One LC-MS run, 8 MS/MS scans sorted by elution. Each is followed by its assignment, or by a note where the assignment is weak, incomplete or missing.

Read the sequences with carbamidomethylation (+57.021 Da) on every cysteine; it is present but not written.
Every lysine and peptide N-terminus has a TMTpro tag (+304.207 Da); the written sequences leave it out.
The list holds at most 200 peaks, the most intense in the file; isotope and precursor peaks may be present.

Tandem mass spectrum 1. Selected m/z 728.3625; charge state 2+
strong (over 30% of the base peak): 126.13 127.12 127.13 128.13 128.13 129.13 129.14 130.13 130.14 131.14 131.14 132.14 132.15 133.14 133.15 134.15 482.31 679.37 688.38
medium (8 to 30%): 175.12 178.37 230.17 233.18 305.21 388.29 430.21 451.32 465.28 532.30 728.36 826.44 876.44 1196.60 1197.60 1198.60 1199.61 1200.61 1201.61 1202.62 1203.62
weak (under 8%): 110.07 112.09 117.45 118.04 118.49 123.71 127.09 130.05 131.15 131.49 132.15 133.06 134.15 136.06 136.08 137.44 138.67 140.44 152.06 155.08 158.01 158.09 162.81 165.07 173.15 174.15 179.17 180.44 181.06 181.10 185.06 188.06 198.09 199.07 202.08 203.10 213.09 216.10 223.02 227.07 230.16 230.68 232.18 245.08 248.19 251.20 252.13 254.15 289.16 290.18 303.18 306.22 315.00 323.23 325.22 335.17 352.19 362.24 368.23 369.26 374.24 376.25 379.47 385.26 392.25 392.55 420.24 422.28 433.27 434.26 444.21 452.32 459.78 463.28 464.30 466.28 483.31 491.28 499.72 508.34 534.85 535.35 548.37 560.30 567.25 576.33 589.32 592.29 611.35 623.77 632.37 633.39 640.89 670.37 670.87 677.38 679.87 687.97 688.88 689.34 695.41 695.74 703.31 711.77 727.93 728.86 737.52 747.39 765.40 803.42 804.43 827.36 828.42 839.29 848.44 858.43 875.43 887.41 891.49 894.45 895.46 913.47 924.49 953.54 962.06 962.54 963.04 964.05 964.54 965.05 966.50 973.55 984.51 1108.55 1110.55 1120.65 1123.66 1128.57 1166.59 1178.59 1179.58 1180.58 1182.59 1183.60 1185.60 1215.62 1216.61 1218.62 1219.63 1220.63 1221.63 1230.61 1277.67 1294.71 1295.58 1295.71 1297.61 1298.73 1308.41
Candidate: SAS[+79.9663]GASEPPLR
How sure: 90%
Also possible: S[+79.9663]ASGASEPPLR (5%)
Error: +0.9 ppm
Protein match: UPF0488 protein C8orf33 homolog (Q3U6N9)
Position in protein: 31-41
Explained peaks (first sequence):
immonium R-NH3	112.09
reporter ion	126.13
reporter ion	127.12
reporter ion	127.13
reporter ion	128.13
reporter ion	128.13
reporter ion	129.13
reporter ion	129.14
reporter ion	130.13
reporter ion	130.14
reporter ion	131.14
reporter ion	131.14
reporter ion	131.15
reporter ion	132.14
reporter ion	132.15
reporter ion	132.15
reporter ion	133.14
reporter ion	133.15
reporter ion	134.15
reporter ion	134.15
y1-NH3	158.09
y1	175.12
internal GAS-H2O	198.09
internal GAS	216.10
whole tag	305.21
whole tag isotope	306.22
y3-NH3	368.23
y3	385.26
b1	392.25
b2	463.28
y4-H2O	464.30
y4-NH3	465.28
y4-NH3 isotope	466.28
y4	482.31
y4 isotope	483.31
b3-H3PO4	532.30
b4-H3PO4	589.32
y5	611.35
precursor-H3PO4++	679.37
precursor-H3PO4++ isotope	679.87
precursor++	728.36
precursor++ isotope	728.86
b6-H3PO4	747.39
y8	826.44
b6-H2O	827.36
b7-H3PO4	876.44
y9-H3PO4	895.46
y10-H3PO4	966.50

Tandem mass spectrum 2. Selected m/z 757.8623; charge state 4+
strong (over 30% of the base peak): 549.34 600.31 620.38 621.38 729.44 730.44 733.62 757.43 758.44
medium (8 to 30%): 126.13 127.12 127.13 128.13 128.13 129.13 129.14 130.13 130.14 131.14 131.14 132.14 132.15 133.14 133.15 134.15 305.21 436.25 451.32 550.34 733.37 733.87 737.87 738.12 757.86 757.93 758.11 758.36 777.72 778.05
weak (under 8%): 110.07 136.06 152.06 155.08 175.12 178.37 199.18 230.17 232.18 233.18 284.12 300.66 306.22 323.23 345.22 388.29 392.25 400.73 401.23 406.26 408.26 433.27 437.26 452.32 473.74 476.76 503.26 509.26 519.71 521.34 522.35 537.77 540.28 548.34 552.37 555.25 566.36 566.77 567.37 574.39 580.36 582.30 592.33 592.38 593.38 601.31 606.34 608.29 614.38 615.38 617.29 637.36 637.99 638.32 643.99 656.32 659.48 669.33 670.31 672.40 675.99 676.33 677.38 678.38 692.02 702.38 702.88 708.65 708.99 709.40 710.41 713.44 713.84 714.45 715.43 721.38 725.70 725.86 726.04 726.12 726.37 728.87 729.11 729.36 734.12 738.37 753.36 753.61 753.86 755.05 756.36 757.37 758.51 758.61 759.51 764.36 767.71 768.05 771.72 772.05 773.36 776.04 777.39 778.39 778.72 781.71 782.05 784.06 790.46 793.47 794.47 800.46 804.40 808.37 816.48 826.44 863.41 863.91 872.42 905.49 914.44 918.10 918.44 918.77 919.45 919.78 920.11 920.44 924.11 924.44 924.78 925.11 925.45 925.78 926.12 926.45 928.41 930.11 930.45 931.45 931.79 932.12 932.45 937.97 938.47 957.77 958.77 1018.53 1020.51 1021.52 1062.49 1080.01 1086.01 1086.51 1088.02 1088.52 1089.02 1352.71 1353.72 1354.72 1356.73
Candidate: SVDALDDINRPGSTESGRSS[+79.9663]PPSSGR
How sure: 30%
Also possible: SVDALDDINRPGS[+79.9663]TESGRSSPPSSGR (25%); SVDALDDINRPGST[+79.9663]ESGRSSPPSSGR (10%); SVDALDDINRPGSTES[+79.9663]GRSSPPSSGR (10%); something else (25%)
Explained peaks (first sequence):
reporter ion	126.13
reporter ion	127.12
reporter ion	127.13
reporter ion	128.13
reporter ion	128.13
reporter ion	129.13
reporter ion	129.14
reporter ion	130.13
reporter ion	130.14
reporter ion	131.14
reporter ion	131.14
reporter ion	132.14
reporter ion	132.15
reporter ion	133.14
reporter ion	133.15
reporter ion	134.15
y1	175.12
y6++	300.66
whole tag	305.21
whole tag isotope	306.22
b1	392.25
y5	503.26
y6-H2O	582.30
y6	600.31
y6 isotope	601.31
b3	606.34
y7-H3PO4	669.33
y19+++	670.31
b4	677.38
b4 isotope	678.38
b10++	702.38
b10++ isotope	702.88
y20+++	708.65
y20+++ isotope	708.99
b18+++	725.70
b18+++ isotope	726.04
b18+++ 2nd isotope	726.37
precursor-H3PO4++++	733.37
precursor-H3PO4++++ isotope	733.62
precursor-H3PO4++++ 2nd isotope	733.87
precursor-H3PO4++++ 3rd isotope	734.12
precursor-H2O++++	753.36
precursor-NH3++++	753.61
precursor-NH3++++ isotope	753.86
precursor++++	757.86
precursor++++ isotope	758.11
precursor++++ 2nd isotope	758.36
precursor++++ 3rd isotope	758.61
y16-H3PO4++	764.36
b5	790.46
y23+++	808.37
b6	905.49
b15++	937.97
b15++ isotope	938.47
b7	1020.51
b7 isotope	1021.52

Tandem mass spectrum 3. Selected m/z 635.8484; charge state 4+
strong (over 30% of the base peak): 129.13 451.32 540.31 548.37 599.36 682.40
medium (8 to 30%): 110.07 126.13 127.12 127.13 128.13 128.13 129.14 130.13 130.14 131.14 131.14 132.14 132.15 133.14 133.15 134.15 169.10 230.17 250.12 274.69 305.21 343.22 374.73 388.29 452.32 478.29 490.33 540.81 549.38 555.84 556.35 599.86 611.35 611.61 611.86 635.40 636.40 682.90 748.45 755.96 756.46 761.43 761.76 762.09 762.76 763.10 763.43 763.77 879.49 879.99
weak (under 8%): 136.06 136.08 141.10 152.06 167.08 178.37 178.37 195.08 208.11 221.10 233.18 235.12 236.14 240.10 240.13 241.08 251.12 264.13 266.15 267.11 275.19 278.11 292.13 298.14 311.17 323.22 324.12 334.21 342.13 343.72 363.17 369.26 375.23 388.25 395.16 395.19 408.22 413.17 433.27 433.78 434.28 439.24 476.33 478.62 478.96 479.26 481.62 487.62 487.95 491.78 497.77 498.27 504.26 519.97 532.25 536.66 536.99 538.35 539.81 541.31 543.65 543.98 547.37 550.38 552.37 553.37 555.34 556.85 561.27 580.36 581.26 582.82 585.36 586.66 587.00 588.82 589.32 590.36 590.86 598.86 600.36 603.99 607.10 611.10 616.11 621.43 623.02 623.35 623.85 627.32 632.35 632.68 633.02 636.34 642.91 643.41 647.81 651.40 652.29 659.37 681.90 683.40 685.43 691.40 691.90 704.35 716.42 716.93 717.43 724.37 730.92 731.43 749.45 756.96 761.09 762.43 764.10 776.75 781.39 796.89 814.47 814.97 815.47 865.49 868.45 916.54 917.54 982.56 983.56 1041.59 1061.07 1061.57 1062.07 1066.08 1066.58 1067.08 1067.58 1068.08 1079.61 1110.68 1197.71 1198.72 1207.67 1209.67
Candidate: KELMSPS[+79.9663]PPAEHPK
How sure: 98%
Error: -1.8 ppm
Protein match: Proline and serine-rich protein 2 (Proser2, Q8C5R2)
Position in protein: 181-194
Explained peaks:
immonium H	110.07
reporter ion	126.13
reporter ion	127.12
reporter ion	127.13
reporter ion	128.13
reporter ion	128.13
reporter ion	129.13
reporter ion	129.14
reporter ion	130.13
reporter ion	130.14
reporter ion	131.14
reporter ion	131.14
reporter ion	132.14
reporter ion	132.15
reporter ion	133.14
reporter ion	133.15
reporter ion	134.15
internal PA-CO	141.10
internal PA	169.10
internal HP	235.12
internal PPA	266.15
internal EH	267.11
y2++	274.69
y2++ isotope	275.19
internal PAE	298.14
whole tag	305.21
y3++	343.22
y3++ isotope	343.72
b1++	369.26
internal PPAE	395.19
b2++	433.78
b2++ isotope	434.28
y1	451.32
y1 isotope	452.32
b3++	490.33
y6++	491.78
internal PPAEH	532.25
y7++	540.31
y7++ isotope	540.81
y7++ 2nd isotope	541.31
y2	548.37
y2 isotope	549.38
y2 2nd isotope	550.38
b4++	555.84
b4++ isotope	556.35
b4++ 2nd isotope	556.85
b5-H2O++	590.36
b5-H2O++ isotope	590.86
b5++	599.36
b5++ isotope	599.86
b5++ 2nd isotope	600.36
precursor-H3PO4++++	611.35
precursor-H3PO4++++ isotope	611.61
precursor-H3PO4++++ 2nd isotope	611.86
y9-H3PO4++	623.35
y9-H3PO4++ isotope	623.85
b7-H3PO4++	682.40
b7-H3PO4++ isotope	682.90
b7-H3PO4++ 2nd isotope	683.40
y3	685.43
b8-H3PO4++	730.92
b8-H3PO4++ isotope	731.43
y4	814.47
b10-H3PO4++	814.97
b10-H3PO4++ isotope	815.47
b11-H3PO4++	879.49
b11-H3PO4++ isotope	879.99
y6	982.56
y6 isotope	983.56
y7	1079.61
b4	1110.68
b5	1197.71
b5 isotope	1198.72

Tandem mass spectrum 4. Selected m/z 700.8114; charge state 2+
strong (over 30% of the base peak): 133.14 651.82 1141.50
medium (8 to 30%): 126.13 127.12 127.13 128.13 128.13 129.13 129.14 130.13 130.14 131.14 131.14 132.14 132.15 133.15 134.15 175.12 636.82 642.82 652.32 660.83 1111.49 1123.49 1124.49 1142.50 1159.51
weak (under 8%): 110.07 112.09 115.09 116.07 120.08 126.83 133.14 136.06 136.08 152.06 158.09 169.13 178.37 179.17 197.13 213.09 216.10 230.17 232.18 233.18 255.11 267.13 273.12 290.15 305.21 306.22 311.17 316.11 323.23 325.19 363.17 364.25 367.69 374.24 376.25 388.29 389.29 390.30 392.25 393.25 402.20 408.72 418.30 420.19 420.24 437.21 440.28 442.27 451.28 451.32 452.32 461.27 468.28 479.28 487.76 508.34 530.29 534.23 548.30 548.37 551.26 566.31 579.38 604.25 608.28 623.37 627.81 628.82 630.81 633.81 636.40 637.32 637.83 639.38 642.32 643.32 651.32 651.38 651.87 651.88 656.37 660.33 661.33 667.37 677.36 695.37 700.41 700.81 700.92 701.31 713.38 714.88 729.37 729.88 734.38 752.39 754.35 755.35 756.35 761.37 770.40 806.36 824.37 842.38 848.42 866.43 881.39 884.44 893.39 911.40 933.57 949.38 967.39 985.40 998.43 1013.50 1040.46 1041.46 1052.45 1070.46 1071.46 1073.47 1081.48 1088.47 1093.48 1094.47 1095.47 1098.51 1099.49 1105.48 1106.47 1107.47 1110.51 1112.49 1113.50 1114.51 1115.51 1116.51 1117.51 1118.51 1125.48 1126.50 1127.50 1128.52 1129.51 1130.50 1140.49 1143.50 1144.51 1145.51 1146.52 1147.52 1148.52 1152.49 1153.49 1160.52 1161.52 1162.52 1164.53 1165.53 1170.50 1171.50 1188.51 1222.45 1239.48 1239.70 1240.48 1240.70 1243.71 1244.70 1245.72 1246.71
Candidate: SSS[+79.9663]FGNFDR
How sure: 98%
Error: -0.8 ppm
Explained peaks:
immonium R-NH3	112.09
immonium F	120.08
reporter ion	126.13
reporter ion	127.12
reporter ion	127.13
reporter ion	128.13
reporter ion	128.13
reporter ion	129.13
reporter ion	129.14
reporter ion	130.13
reporter ion	130.14
reporter ion	131.14
reporter ion	131.14
reporter ion	132.14
reporter ion	132.15
reporter ion	133.14
reporter ion	133.14
reporter ion	133.15
reporter ion	134.15
y1-NH3	158.09
y1	175.12
y2-NH3	273.12
y2	290.15
whole tag	305.21
whole tag isotope	306.22
a1	364.25
b1	392.25
b1 isotope	393.25
y3-NH3	420.19
y3	437.21
a2	451.28
b2-H2O	461.27
b2	479.28
y4-NH3	534.23
b3-H3PO4	548.30
y4	551.26
y5	608.28
precursor-H3PO4++	651.82
precursor-H3PO4++ isotope	652.32
b4-H3PO4	695.37
precursor++	700.81
precursor++ isotope	701.31
b5-H3PO4	752.39
y6	755.35
y6 isotope	756.35
y7-H3PO4	824.37
b6-H3PO4	866.43
y8-H3PO4	911.40
b7-H3PO4	1013.50
b8-H3PO4	1128.52

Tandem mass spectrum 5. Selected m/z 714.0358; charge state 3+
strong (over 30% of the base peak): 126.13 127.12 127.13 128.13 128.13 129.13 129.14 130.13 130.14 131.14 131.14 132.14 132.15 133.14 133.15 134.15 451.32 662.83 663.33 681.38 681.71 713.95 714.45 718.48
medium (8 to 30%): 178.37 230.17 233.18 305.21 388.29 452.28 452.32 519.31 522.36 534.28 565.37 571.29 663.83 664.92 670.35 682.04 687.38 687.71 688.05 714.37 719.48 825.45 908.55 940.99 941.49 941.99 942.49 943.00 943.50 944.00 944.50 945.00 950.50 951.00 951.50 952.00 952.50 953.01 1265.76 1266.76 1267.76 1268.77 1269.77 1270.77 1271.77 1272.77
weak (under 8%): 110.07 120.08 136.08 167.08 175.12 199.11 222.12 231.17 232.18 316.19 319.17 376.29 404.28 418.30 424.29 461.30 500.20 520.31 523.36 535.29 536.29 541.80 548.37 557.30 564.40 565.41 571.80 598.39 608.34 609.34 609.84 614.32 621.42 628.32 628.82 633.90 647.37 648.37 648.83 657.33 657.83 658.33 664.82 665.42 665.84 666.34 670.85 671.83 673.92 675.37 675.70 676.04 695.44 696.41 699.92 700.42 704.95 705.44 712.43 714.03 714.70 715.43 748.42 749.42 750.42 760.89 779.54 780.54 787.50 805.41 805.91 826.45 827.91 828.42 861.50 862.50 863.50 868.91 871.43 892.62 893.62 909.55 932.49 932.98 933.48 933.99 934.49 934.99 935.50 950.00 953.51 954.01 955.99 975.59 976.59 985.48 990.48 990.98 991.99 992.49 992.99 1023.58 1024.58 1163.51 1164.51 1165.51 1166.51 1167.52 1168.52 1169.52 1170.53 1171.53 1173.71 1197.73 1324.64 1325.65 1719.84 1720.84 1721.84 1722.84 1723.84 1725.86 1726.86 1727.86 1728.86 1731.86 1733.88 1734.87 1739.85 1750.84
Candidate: FLMECRNS[+79.9663]PVAK
How sure: 99%
Error: -0.5 ppm
Protein match: Eukaryotic translation initiation factor 4E-binding protein 1 (Eif4ebp1, Q60876)
Position in protein: 57-68
Explained peaks:
immonium F	120.08
reporter ion	126.13
reporter ion	127.12
reporter ion	127.13
reporter ion	128.13
reporter ion	128.13
reporter ion	129.13
reporter ion	129.14
reporter ion	130.13
reporter ion	130.14
reporter ion	131.14
reporter ion	131.14
reporter ion	132.14
reporter ion	132.15
reporter ion	133.14
reporter ion	133.15
reporter ion	134.15
whole tag	305.21
a1	424.29
y1	451.32
b1	452.28
y1 isotope	452.32
y2	522.36
y2 isotope	523.36
b2	565.37
b6++	571.29
b6++ isotope	571.80
y8-H3PO4++	609.34
y8-H3PO4++ isotope	609.84
y3	621.42
b7++	628.32
b7++ isotope	628.82
b8-H3PO4++	662.83
b8-H3PO4++ isotope	663.33
b8-H3PO4++ 2nd isotope	663.83
precursor-H3PO4+++	681.38
precursor-H3PO4+++ isotope	681.71
precursor-H3PO4+++ 2nd isotope	682.04
b3	696.41
precursor+++	714.03
precursor+++ isotope	714.37
precursor+++ 2nd isotope	714.70
y4	718.48
y4 isotope	719.48
b10-H3PO4++	760.89
y5-H3PO4	787.50
b4	825.45
b4 isotope	826.45
b5	985.48
b8-H3PO4	1324.64
b8-H3PO4 isotope	1325.65

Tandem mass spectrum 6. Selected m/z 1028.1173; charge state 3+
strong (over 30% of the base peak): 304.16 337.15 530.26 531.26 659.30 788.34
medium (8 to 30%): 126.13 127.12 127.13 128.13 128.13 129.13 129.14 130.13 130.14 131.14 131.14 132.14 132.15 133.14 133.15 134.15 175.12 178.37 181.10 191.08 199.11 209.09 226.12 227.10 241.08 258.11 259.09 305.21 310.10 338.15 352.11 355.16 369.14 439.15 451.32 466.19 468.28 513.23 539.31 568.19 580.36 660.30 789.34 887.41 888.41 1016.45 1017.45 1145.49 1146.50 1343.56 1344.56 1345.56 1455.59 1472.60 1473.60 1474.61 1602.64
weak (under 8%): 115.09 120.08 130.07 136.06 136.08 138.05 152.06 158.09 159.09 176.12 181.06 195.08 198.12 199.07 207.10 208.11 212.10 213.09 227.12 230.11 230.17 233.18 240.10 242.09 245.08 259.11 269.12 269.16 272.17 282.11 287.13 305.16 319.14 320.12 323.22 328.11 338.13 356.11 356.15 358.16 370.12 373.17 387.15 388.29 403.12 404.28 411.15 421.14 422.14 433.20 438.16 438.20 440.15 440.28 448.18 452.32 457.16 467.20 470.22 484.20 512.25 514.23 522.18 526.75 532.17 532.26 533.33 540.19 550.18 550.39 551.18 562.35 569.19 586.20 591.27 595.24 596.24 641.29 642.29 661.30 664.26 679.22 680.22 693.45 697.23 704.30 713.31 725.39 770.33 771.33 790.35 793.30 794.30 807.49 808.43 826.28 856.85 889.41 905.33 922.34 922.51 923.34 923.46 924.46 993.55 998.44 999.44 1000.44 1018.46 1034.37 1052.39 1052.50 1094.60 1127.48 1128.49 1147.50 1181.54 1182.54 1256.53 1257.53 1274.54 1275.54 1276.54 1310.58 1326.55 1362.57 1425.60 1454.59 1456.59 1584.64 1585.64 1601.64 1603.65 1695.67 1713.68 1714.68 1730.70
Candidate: YAWT[+79.9663]DEEEDANS[+79.9663]LTADNLEK
How sure: 75%
Also possible: YAWT[+79.9663]DEEEDANSLT[+79.9663]ADNLEK (15%)
Protein match: Centrosomal protein of 131 kDa (Cep131, Q62036)
Position in protein: 470-489
Explained peaks (first sequence):
reporter ion	126.13
reporter ion	127.12
reporter ion	127.13
reporter ion	128.13
reporter ion	128.13
reporter ion	129.13
reporter ion	129.14
reporter ion	130.13
reporter ion	130.14
reporter ion	131.14
reporter ion	131.14
reporter ion	132.14
reporter ion	132.15
reporter ion	133.14
reporter ion	133.15
reporter ion	134.15
immonium Y	136.08
immonium W	159.09
whole tag	305.21
a1	440.28
y1	451.32
y1 isotope	452.32
b1	468.28
b2	539.31
y2-H2O	562.35
y2	580.36
y3	693.45
b3	725.39
y4	807.49
b4-H3PO4	808.43
y5	922.51
b5-H3PO4	923.46
b5-H3PO4 isotope	924.46
y6	993.55
b6-H3PO4	1052.50
y7	1094.60
b7-H3PO4	1181.54
b7-H3PO4 isotope	1182.54
b8-H3PO4	1310.58
b9-H3PO4	1425.60

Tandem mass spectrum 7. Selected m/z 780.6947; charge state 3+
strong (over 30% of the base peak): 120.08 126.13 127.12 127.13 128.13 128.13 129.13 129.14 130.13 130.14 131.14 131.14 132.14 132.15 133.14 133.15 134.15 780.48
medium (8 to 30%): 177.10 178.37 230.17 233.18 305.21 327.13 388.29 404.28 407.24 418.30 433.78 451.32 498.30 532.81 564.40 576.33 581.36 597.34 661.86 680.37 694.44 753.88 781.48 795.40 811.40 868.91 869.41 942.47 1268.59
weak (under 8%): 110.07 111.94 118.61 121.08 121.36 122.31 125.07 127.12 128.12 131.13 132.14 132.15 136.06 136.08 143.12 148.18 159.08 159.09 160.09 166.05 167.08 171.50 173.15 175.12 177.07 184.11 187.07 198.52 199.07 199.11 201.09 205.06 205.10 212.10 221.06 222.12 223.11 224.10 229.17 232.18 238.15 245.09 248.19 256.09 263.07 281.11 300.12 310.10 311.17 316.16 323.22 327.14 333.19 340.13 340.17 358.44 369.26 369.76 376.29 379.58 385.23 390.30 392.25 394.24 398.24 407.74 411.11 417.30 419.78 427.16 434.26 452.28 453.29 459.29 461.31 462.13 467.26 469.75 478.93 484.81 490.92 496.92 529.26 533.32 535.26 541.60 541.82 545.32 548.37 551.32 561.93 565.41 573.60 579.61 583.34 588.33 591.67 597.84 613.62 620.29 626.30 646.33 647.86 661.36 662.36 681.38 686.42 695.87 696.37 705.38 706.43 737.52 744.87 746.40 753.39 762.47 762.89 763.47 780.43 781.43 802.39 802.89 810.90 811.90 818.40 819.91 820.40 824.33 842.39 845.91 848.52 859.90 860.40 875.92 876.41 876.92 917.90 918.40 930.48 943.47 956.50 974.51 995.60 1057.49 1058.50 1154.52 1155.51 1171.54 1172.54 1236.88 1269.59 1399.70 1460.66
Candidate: VGDTS[+79.9663]LDPNDFDFTVTGR
How sure: 65%
Also possible: VGDT[+79.9663]SLDPNDFDFTVTGR (30%)
Protein match: Methyl-CpG-binding protein 2 (Mecp2, Q9Z2D6)
Position in protein: 145-162
Explained peaks (first sequence):
immonium F	120.08
immonium F isotope	121.08
reporter ion	126.13
reporter ion	127.12
reporter ion	127.12
reporter ion	127.13
reporter ion	128.12
reporter ion	128.13
reporter ion	128.13
reporter ion	129.13
reporter ion	129.14
reporter ion	130.13
reporter ion	130.14
reporter ion	131.13
reporter ion	131.14
reporter ion	131.14
reporter ion	132.14
reporter ion	132.14
reporter ion	132.15
reporter ion	132.15
reporter ion	133.14
reporter ion	133.15
reporter ion	134.15
y1	175.12
whole tag	305.21
y3-NH3	316.16
internal DPN	327.13
y3	333.19
a1	376.29
b1	404.28
b2	461.31
b3	576.33
y6	680.37
y6 isotope	681.38
b5-H3PO4	746.40
y7	795.40
y8	942.47
y8 isotope	943.47
b7-H3PO4	974.51
y9	1057.49
y9 isotope	1058.50
y10-NH3	1154.52
y10	1171.54
y10 isotope	1172.54
y11	1268.59
y11 isotope	1269.59

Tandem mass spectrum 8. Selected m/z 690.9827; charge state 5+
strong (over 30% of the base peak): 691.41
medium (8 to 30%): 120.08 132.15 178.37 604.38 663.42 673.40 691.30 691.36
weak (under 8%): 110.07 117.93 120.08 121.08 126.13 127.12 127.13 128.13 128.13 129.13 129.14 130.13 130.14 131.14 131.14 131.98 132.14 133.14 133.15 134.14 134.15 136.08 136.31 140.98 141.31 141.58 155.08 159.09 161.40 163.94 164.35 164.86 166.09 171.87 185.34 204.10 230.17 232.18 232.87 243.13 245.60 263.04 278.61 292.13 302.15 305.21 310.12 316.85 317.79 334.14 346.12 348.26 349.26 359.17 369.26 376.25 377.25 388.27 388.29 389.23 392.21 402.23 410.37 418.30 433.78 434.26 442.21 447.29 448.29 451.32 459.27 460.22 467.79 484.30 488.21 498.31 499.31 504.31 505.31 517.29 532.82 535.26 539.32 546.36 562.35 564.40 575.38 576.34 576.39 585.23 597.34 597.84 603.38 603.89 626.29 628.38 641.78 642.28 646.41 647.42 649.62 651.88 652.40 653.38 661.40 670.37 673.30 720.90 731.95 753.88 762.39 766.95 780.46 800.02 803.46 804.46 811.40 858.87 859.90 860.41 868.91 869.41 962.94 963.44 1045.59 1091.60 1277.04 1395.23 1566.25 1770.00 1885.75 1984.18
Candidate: LQQELEFLEVQEEYIKDEQK
How sure: 90%
Error: +0.6 ppm
Protein match: 26S proteasome regulatory subunit 6B (Psmc4, P54775)
Position in protein: 47-66
Explained peaks:
immonium F	120.08
immonium F isotope	121.08
reporter ion	126.13
reporter ion	127.12
reporter ion	127.13
reporter ion	128.13
reporter ion	128.13
reporter ion	129.13
reporter ion	129.14
reporter ion	130.13
reporter ion	130.14
reporter ion	131.14
reporter ion	131.14
reporter ion	132.14
reporter ion	132.15
reporter ion	133.14
reporter ion	133.15
reporter ion	134.14
reporter ion	134.15
immonium Y	136.08
whole tag	305.21
b1	418.30
y1	451.32
b2	546.36
y2-NH3	562.35
y9+++	597.34
y5++	628.38
b4	803.46
b4 isotope	804.46
b6	1045.59

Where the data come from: Species sampled: Mus musculus. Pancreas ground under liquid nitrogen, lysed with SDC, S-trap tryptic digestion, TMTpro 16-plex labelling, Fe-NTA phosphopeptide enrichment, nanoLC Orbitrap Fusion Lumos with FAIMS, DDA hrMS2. Recorded for this sample: material: pancreas tissue; extract: phosphopeptide enrichment (Fe-NTA). For digestion, trypsin was used. Recorded with HCD fragmentation (instrument: Orbitrap Fusion Lumos).